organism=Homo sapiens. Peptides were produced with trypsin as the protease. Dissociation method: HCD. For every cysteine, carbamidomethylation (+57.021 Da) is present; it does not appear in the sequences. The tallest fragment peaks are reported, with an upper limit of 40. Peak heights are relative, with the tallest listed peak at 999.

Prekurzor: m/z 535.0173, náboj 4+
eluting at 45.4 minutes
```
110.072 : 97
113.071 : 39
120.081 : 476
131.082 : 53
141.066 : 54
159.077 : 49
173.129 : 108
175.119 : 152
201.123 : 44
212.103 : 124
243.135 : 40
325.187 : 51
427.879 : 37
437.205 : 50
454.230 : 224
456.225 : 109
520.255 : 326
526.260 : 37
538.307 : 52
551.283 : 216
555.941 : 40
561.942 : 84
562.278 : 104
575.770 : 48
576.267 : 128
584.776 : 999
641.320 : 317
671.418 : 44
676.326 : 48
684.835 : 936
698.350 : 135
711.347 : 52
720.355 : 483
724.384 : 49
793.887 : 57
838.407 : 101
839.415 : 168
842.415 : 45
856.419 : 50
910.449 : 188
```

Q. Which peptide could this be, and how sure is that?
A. NPLEPFASLEQNREEAHR (98%)

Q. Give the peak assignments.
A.
y9 2+ 584.776
y11 2+ 684.835
y12 2+ 720.355
imm(F) 120.081
y8 2+ 520.255
y10 2+ 641.320
b4 454.230
b5 551.283
y1 175.119
b6 698.350
y9-NH3 2+ 576.267
b2 212.103
y7 2+ 456.225
int SL-CO 173.129
y14 3+ M+1 562.278
b8-H2O 838.407
imm(H) 110.072
y14 3+ 561.942
y13 2+ 793.887
int AS-H2O 141.066
int AS-CO 131.082
y12-H2O 2+ 711.347
b3 325.187
b8 856.419
b4-NH3 437.205
int AS 159.077
y11-NH3 2+ 676.326
y9-H2O 2+ 575.770
y14 2+ 842.415
int SL 201.123
int LE 243.135
y10 3+ 427.879

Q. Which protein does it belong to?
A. Protein Jade-1 (JADE1, Q6IE81), residues 395 to 412.

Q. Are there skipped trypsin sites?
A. Missed cleavages: 1; C-terminal to R13.